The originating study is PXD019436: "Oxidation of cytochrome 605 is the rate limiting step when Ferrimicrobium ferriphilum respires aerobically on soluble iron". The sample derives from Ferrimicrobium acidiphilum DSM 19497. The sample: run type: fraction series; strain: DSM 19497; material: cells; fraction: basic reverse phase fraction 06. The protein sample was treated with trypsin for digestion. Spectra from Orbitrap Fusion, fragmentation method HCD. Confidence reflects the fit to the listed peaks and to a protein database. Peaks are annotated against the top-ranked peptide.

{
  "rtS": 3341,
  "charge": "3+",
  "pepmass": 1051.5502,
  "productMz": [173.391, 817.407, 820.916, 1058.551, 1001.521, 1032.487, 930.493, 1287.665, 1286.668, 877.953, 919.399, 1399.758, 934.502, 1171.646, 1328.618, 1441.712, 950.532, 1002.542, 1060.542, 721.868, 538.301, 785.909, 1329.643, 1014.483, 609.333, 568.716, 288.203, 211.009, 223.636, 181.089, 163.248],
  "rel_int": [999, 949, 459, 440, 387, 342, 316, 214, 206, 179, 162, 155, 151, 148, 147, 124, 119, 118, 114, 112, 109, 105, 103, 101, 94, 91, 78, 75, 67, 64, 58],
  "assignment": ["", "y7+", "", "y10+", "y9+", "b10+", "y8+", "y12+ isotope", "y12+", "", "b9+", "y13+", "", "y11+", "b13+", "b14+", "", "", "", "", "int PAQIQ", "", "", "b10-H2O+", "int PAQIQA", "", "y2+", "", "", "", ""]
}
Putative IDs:
1) LLMGGSMNDLPAQIQALIDLGALPTDTDIR (prob. 90%)
Formula: C136H230N36O45S2; Precursor mass error: +1.0 ppm; Backbone bonds with an ion: 12 of 29; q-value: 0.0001; Protein: ABC1 atypical kinase-like domain-containing protein (ubiB1, A0A0D8FSK2); Protein positions: 371-400; Taxon: Ferrimicrobium acidiphilum